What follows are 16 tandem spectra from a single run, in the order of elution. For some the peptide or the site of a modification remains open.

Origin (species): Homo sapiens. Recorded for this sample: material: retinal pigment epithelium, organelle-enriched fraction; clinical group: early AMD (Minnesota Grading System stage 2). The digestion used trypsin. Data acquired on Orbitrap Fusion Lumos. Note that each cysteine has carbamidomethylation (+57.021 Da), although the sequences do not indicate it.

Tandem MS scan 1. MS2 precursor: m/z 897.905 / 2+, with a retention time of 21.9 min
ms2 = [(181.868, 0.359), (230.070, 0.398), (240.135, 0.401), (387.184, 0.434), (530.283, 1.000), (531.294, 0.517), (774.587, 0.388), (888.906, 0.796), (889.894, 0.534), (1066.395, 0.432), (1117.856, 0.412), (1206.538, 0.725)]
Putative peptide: EKETTGESCKDHFAR, 60% or anything else, 40%
Measured neutral mass: 1793.795 Da
Annotated peaks: y4 530.28, y10 1206.54, b3 387.18, b2-H2O 240.14, parent-H2O^2 888.91

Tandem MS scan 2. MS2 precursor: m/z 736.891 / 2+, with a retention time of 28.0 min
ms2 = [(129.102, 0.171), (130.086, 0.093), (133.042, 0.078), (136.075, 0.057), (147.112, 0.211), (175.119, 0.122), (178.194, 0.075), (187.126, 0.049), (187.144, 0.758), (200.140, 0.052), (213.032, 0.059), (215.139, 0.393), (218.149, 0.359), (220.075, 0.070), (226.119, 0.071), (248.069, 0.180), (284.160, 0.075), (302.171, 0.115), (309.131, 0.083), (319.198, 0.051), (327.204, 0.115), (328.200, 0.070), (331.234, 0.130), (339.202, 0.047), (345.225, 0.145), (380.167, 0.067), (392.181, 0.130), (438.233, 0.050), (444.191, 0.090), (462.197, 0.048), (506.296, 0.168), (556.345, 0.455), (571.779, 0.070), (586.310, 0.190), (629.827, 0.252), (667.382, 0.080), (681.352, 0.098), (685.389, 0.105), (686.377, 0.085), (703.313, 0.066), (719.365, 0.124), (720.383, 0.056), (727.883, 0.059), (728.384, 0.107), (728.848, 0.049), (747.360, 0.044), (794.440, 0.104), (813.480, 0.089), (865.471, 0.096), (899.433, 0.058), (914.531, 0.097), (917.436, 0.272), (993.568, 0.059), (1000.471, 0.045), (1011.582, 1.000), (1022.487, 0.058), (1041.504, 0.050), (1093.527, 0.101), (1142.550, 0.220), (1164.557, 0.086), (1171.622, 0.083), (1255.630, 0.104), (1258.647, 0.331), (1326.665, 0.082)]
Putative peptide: TLSCPTKEPQIAK, 99%
Elemental formula: C63H109N17O21S; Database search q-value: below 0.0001; Protein: Protein O-glucosyltransferase 3 (POGLUT3, Q7Z4H8); Position in protein: 153-165; Species: Homo sapiens; Measured neutral mass: 1471.767 Da
Annotated peaks: y1 147.11, y2 218.15, y3 331.23, y5 556.35, y6 685.39, y7 813.48, y8 914.53, y9 1011.58, y9^2 506.30, y10 1171.62, y10^2 586.31, y11 1258.65, y11^2 629.83, b2 215.14, b3 302.17, b4 462.20, b8 917.44, b10 1142.55, b10^2 571.78, b11 1255.63, b12 1326.67, y1-H2O 129.10, y1-NH3 130.09, y2-H2O 200.14, y6-H2O 667.38, y9-H2O 993.57, b3-H2O 284.16, b4-H2O 444.19, b8-H2O 899.43, a2 187.14, parent-H2O^2 727.88, parent-NH3^2 728.38, int(SC-CO) 220.08, int(PQ) 226.12, int(SC) 248.07, int(PTK) 327.20, int(PQI) 339.20, int(PTKEPQ) 681.35, Imm-C(cam) 133.04
Probably mixed in: GNHAAFQADVSEAR/2 at m/z 736.85, with y1 175.12, b3 309.13, b4 380.17, y7 747.36, y9 1022.49, y10 1093.53, y11 1164.56

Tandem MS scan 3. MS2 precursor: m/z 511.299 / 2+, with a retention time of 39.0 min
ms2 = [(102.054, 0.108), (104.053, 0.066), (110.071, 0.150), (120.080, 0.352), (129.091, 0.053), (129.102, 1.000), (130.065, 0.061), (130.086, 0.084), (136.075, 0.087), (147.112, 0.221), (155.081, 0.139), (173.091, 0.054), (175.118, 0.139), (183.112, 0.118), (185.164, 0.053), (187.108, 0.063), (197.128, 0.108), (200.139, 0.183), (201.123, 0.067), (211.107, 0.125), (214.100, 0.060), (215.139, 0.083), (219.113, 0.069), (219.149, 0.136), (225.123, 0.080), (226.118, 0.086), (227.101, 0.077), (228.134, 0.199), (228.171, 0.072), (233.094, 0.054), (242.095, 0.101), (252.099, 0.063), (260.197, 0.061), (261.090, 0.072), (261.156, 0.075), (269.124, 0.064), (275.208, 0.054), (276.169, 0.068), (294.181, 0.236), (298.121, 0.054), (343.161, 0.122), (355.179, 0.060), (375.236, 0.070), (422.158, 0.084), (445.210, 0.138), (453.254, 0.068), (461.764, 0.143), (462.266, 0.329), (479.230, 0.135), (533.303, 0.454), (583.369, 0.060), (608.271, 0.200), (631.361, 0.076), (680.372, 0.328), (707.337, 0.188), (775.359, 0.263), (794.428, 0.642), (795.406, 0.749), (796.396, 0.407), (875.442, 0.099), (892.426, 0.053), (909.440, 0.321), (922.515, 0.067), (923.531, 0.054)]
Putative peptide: VKYEELLK, 98%
Elemental formula: C48H80N10O14; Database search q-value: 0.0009; Protein: Cerebellar degeneration-related protein 2 (CDR2, Q01850); Position in protein: 358-365; Species: Homo sapiens; Measured neutral mass: 1020.583 Da
Annotated peaks: y1 147.11, y2 260.20, y5 631.36, y6 794.43, y7 922.52, y7^2 461.76, b2 228.17, y1-H2O 129.10, y1-NH3 130.09, y7-NH3^2 453.25, Imm-E 102.05, Imm-Y 136.08

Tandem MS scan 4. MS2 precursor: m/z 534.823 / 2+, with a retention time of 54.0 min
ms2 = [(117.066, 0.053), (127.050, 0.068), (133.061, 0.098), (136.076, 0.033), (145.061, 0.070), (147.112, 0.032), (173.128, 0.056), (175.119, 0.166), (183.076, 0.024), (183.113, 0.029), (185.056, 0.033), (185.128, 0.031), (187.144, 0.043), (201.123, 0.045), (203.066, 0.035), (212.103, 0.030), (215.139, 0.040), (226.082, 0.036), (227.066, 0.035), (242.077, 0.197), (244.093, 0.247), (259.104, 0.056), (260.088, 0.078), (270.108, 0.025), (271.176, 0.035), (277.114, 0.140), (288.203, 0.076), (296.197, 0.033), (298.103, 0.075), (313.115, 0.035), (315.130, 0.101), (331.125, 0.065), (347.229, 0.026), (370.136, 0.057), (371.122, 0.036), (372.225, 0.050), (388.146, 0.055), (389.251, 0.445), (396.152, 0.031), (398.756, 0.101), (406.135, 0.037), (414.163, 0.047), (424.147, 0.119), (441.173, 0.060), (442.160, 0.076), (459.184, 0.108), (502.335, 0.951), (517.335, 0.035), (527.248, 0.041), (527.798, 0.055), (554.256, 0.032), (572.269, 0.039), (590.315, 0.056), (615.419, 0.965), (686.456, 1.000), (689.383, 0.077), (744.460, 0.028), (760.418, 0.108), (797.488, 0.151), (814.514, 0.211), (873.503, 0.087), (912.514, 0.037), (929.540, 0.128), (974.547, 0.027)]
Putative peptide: QPVGGLGLSIK, 60% or anything else, 40%
Measured neutral mass: 1067.631 Da
Annotated peaks: y1 147.11, y3 347.23, y5 517.34, y8 744.46

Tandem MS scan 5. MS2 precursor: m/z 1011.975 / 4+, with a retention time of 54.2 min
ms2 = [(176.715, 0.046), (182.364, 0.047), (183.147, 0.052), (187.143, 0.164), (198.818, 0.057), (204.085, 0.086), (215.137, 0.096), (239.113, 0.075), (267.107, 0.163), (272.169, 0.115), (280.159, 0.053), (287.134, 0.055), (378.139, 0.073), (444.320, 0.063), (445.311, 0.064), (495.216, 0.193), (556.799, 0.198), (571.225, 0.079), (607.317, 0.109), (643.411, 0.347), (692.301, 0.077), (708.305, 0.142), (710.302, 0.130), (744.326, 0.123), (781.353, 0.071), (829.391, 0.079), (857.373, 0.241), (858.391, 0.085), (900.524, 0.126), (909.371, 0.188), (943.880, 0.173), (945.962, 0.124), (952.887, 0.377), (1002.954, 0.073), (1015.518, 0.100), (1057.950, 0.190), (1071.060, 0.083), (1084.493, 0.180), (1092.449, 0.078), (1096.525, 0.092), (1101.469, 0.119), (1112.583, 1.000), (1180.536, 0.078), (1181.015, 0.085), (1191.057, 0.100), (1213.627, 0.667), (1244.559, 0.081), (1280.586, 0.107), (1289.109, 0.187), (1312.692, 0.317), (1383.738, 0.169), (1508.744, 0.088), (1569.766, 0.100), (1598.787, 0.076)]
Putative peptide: HEEVSQFKEEGDASEDSPLSSASSQAVTPDEQPTLGKK, 90%
Elemental formula: C169H266N46O69; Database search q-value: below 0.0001; Protein: Ermin (ERMN, Q8TAM6); Position in protein: 210-247; Species: Homo sapiens; Measured neutral mass: 4043.871 Da
Annotated peaks: y4 445.31, y6 643.41, y8 900.52, y9 1015.52, y10 1112.58, y10^2 556.80, y11 1213.63, y11^2 607.32, y12 1312.69, y13 1383.74, y21^2 1071.06, b2 267.11, b4 495.22, b6 710.30, b7 857.37, b12^2 708.31, b16^2 909.37, b17^2 952.89, b19^2 1057.95, b20^2 1101.47, b3-H2O 378.14, b6-H2O 692.30, b17-H2O^2 943.88, b20-H2O^2 1092.45, a2 239.11, int(TL-CO) 187.14, int(TL) 215.14, int(SQA) 287.13

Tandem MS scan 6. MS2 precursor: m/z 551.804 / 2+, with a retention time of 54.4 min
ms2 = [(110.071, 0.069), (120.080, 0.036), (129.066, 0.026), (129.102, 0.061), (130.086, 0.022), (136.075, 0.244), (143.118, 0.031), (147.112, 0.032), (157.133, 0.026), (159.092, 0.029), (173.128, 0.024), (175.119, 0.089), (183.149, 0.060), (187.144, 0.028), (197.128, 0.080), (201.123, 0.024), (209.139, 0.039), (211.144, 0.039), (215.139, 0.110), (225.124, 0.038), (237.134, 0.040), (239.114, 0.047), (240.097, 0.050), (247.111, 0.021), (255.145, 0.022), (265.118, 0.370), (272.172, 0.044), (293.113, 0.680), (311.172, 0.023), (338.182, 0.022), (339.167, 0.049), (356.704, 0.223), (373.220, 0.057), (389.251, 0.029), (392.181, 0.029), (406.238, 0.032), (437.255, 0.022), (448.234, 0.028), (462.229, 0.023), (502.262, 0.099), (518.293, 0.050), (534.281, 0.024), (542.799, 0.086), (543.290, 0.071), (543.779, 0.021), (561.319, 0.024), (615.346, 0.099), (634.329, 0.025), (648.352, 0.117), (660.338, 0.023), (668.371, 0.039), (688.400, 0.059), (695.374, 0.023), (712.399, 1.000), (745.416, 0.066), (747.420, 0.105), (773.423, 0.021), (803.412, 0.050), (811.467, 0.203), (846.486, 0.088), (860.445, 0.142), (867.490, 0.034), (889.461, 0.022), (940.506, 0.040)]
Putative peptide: QQVVSLAAMR, 90%
Elemental formula: C46H83N15O14S; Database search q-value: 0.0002; Protein: Ubiquitin carboxyl-terminal hydrolase 20 (USP20, Q9Y2K6); Position in protein: 694-703; Species: Homo sapiens; Measured neutral mass: 1101.593 Da
Annotated peaks: y1 175.12, y4 448.23, y5 561.32, y6 648.35, y7 747.42, y8 846.49, b2-H2O 239.11, b2-NH3 240.10, b3-H2O 338.18, b3-NH3 339.17, b4-H2O 437.26, parent-H2O^2 542.80, parent-NH3^2 543.29
Probably mixed in: EIDGGLETLR/2 at m/z 551.79, with y3 389.25, y4 518.29, y6 688.40, y7 745.42, y8 860.45

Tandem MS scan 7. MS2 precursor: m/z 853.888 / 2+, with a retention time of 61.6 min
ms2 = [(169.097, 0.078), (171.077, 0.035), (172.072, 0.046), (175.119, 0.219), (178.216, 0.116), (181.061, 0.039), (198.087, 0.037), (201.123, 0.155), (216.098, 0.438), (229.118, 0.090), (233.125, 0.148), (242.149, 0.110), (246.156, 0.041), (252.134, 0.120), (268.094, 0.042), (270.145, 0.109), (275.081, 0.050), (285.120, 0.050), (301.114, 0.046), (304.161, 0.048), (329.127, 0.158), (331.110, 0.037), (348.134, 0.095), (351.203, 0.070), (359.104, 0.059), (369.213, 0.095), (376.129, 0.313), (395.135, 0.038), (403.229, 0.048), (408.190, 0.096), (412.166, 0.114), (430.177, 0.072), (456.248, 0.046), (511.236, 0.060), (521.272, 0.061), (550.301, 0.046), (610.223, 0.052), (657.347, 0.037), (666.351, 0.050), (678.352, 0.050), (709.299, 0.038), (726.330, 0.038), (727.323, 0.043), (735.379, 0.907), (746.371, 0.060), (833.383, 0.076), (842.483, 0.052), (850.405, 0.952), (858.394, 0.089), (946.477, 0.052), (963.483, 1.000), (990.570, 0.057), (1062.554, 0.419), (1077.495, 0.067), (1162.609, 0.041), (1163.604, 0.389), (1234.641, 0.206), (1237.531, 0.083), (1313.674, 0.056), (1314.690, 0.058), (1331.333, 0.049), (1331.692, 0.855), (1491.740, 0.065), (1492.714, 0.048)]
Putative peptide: DILQCNPDTEICTK, 90%
Elemental formula: C69H115N19O27S2; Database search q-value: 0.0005; Protein: Kinase D-interacting substrate of 220 kDa (KIDINS220, Q9ULH0); Position in protein: 320-333; Species: Homo sapiens; Measured neutral mass: 1705.761 Da
Annotated peaks: y3 408.19, y4 521.27, y9 1077.50, y10 1237.53, b2 229.12, b6-H2O 726.33, a2 201.12

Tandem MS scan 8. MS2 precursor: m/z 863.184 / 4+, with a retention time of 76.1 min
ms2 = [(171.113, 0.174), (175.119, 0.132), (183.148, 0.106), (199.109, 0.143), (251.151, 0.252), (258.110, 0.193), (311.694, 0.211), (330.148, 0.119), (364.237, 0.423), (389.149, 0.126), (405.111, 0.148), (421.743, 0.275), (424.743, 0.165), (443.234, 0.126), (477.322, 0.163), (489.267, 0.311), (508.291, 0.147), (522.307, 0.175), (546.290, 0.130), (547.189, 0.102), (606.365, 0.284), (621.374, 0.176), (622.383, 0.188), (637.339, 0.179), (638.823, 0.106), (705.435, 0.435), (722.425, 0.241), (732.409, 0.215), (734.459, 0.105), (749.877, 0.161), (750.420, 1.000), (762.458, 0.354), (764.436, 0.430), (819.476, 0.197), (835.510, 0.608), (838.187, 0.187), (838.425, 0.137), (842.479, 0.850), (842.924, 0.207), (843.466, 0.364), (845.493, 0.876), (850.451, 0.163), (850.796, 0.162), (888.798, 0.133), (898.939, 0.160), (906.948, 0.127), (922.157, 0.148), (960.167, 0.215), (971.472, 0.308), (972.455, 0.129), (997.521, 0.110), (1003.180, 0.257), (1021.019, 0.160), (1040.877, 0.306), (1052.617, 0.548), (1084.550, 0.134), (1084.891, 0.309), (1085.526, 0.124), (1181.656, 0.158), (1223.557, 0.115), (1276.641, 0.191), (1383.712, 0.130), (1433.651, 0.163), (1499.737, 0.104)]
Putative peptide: TPMLEDVDEGGIRPWHLVKPSDEPEPPRPR, 90%
Elemental formula: C152H237N43O47S; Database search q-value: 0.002; Protein: Plexin-B1 (PLXNB1, O43157); Position in protein: 1870-1899; Species: Homo sapiens; Measured neutral mass: 3448.707 Da
Annotated peaks: y1 175.12, y5 622.38, y5^2 311.69, y6^3 251.15, y7^2 424.74, y8^2 489.27, y11 1276.64, y11^2 638.82, y22^3 850.45, y23^3 888.80, y25^3 960.17, y26^3 1003.18, y27^3 1040.88, y28^3 1084.55, b2 199.11, b3 330.15, b4 443.23, a2 171.11, y28^3 13C 1084.89

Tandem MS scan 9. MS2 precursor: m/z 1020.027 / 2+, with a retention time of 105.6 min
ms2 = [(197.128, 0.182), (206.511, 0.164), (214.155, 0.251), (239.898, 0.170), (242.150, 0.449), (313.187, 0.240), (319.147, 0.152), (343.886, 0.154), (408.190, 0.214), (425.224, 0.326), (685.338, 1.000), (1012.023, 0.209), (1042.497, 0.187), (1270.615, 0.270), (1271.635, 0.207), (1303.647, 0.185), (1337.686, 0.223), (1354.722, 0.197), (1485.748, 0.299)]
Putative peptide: QLALETIDINKDPYFMK, 90%
Elemental formula: C93H147N21O28S; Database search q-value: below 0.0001; Protein: Splicing factor 3A subunit 2 (SF3A2, Q15428); Position in protein: 32-48; Species: Homo sapiens; Measured neutral mass: 2038.039 Da
Annotated peaks: y3 425.22, y5 685.34, y8 1042.50, y10 1270.62, b2 242.15, b3 313.19, b12 1354.72, b12-NH3 1337.69, a2 214.16, int(PYF) 408.19

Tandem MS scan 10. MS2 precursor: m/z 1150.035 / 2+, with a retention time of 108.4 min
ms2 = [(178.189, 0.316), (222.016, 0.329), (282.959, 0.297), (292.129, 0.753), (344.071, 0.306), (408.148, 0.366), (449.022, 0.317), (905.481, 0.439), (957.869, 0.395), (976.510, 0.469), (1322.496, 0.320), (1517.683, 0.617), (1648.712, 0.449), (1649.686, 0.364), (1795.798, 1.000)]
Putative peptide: YGALVFMDECHATGFLGPTGR, 90%
Elemental formula: C102H151N27O30S2; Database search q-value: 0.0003; Protein: 2-amino-3-ketobutyrate coenzyme A ligase, mitochondrial (GCAT, O75600); Position in protein: 224-244; Species: Homo sapiens; Measured neutral mass: 2298.055 Da
Annotated peaks: y9 905.48, y10 976.51, y14 1517.68, y15 1648.71, y16 1795.80, b3 292.13

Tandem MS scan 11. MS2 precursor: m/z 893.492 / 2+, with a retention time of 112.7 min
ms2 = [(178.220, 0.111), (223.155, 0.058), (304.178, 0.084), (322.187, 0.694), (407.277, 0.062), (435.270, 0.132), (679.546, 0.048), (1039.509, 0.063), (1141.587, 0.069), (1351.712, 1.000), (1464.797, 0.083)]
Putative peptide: IAHIPLYFVNAQFPR, 60% or anything else, 40%
Measured neutral mass: 1784.969 Da
Annotated peaks: y9 1141.59, y11 1351.71, y12 1464.80, b3 322.19, b4 435.27, b3-H2O 304.18, a4 407.28

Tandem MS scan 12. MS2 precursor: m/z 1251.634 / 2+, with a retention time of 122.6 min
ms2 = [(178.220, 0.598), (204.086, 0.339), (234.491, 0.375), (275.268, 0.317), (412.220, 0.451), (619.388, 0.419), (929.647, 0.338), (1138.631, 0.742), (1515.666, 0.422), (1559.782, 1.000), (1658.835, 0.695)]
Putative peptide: GPDGLGFSIVGGYGSPHGDLPIYVK, 60% or anything else, 40%
Measured neutral mass: 2501.253 Da
Annotated peaks: y5 619.39, y10 1138.63, y15 1559.78, y16 1658.84

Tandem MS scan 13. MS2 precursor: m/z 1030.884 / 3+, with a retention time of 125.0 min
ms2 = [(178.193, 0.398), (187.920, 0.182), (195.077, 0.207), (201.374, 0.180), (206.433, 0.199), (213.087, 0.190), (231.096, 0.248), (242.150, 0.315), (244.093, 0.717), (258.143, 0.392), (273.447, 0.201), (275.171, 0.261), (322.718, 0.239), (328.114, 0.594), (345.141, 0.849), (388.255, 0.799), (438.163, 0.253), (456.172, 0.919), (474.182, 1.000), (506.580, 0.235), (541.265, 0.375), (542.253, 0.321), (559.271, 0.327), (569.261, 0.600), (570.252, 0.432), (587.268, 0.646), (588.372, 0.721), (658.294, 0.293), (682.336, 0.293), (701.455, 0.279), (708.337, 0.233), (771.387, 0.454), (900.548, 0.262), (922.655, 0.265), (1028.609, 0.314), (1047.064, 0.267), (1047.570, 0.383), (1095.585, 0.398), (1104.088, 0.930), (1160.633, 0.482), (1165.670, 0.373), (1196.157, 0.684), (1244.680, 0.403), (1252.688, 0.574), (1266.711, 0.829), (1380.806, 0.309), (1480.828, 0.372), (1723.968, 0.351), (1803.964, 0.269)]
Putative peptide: ETDQILAINGQALDQTITHQQAISILQK, 99%
Elemental formula: C133H224N38O46; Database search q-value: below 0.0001; Protein: Multiple PDZ domain protein (MPDZ, O75970); Position in protein: 184-211; Species: Homo sapiens; Measured neutral mass: 3089.630 Da
Annotated peaks: y2 275.17, y3 388.26, y5 588.37, y6 701.46, y8 900.55, y9 1028.61, y10 1165.67, y11 1266.71, y13 1480.83, y19^2 1047.06, y20^2 1104.09, y21^2 1160.63, y22^2 1196.16, y23^2 1252.69, b2 231.10, b4 474.18, b5 587.27, b7 771.39, y2-NH3 258.14, y20-NH3^2 1095.59, b2-H2O 213.09, b3-H2O 328.11, b4-H2O 456.17, b5-H2O 569.26, b6-H2O 682.34, a5 559.27, int(QI) 242.15, int(DQ) 244.09, int(TDQ) 345.14, y19^2 13C 1047.57

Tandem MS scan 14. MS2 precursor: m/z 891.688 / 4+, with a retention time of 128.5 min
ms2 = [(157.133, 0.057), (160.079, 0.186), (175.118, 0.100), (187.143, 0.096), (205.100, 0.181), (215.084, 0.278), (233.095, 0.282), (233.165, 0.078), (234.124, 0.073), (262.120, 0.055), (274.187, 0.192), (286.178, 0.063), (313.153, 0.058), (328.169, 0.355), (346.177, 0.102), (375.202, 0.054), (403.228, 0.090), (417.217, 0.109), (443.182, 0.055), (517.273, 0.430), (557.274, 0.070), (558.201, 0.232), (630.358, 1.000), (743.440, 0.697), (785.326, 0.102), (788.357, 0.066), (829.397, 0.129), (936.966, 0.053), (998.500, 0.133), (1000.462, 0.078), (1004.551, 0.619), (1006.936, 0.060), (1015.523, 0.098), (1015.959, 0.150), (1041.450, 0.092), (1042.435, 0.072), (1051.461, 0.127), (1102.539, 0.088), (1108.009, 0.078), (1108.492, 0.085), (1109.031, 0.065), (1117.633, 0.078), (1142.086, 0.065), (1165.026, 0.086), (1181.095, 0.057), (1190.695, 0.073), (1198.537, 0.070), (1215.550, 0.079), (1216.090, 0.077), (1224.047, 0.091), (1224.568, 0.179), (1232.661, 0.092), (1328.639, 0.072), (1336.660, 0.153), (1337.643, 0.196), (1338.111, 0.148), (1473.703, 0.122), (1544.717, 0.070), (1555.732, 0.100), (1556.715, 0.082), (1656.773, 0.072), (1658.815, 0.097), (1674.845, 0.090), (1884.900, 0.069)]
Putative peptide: MTIAGTTDTPTDVTHHPIPSEEDINFILNEVR, 90%
Elemental formula: C154H243N41O54S; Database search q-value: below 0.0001; Protein: Glycerol-3-phosphate dehydrogenase, mitochondrial (GPD2, P43304); Position in protein: 349-380; Species: Homo sapiens; Measured neutral mass: 3562.723 Da
Annotated peaks: y1 175.12, y2 274.19, y3 403.23, y4 517.27, y5 630.36, y6 743.44, y8 1004.55, y9 1117.63, y10 1232.66, y14 1674.85, y23^2 1336.66, b2 233.10, b3 346.18, b4 417.22, b23^2 1224.05, y12-NH3 1473.70, y14-NH3^2 829.40, b2-H2O 215.08, b3-H2O 328.17, b6-H2O 557.27, a2 205.10, int(NF-CO) 234.12, int(NF) 262.12, int(TIA) 286.18, int(INF) 375.20, int(PSEED) 558.20

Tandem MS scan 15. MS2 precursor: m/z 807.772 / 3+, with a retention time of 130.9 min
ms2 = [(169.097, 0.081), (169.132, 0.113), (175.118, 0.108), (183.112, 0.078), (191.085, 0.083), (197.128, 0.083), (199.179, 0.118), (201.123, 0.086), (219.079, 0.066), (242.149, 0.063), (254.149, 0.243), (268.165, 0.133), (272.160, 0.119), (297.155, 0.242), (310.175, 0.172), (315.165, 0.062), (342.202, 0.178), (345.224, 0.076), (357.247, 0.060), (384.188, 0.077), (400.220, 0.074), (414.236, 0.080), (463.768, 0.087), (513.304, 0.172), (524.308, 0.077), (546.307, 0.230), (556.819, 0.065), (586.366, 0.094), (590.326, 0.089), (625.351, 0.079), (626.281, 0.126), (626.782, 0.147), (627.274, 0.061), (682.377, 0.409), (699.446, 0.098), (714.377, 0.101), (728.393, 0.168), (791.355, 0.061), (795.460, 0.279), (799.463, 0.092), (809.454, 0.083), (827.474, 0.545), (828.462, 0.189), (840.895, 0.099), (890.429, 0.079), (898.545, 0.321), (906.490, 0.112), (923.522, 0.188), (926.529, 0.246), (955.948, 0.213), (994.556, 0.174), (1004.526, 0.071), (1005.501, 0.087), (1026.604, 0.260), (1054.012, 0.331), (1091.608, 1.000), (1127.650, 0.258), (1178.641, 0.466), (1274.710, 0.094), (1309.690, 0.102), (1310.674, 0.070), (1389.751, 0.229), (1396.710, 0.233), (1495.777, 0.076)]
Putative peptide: ISALQSAGVVVSMSPAQLGTTIYK, 99%
Elemental formula: C107H181N27O34S; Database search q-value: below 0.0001; Protein: Succinate--CoA ligase [ADP/GDP-forming] subunit alpha, mitochondrial (SUCLG1, P53597); Position in protein: 315-338; Species: Homo sapiens; Measured neutral mass: 2420.294 Da
Annotated peaks: y2 310.18, y4 524.31, y5 625.35, y6 682.38, y7 795.46, y8 923.52, y9 994.56, y10 1091.61, y10^2 546.31, y11 1178.64, y12 1309.69, y13 1396.71, y14 1495.78, b2 201.12, b3 272.16, b5 513.30, b8 728.39, b10 926.53, y8-NH3 906.49, b2-H2O 183.11, b3-H2O 254.15, b9-H2O 809.45, int(PA) 169.10, int(SM-CO) 191.09, int(SM) 219.08, int(LQ) 242.15, int(PAQ) 297.16, int(SAGV) 315.17, int(SPAQ) 384.19, int(SALQ) 400.22
Probably mixed in: LLDFTQAQILQGLR/2 at m/z 808.46, with y1 175.12, b3 342.20, y3 345.22, y5 586.37, y6 699.45, y8 898.55, y9 1026.60, y10 1127.65, y12 1389.75

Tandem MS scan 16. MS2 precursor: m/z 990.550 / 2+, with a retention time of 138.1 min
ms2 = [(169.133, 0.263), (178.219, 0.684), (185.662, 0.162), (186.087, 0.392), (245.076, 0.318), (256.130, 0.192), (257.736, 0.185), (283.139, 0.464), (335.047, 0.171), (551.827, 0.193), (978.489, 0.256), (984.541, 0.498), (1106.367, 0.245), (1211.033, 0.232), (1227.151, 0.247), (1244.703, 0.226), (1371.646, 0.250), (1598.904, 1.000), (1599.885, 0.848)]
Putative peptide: ANPVPASVFLPLYHDLVK, 90%
Elemental formula: C95H146N22O24; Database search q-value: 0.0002; Protein: Protein FAM161A (FAM161A, Q3B820); Position in protein: 284-301; Species: Homo sapiens; Measured neutral mass: 1979.085 Da
Annotated peaks: y8 984.54, y10 1244.70, y14 1598.90, b2 186.09, b3 283.14, int(PAS) 256.13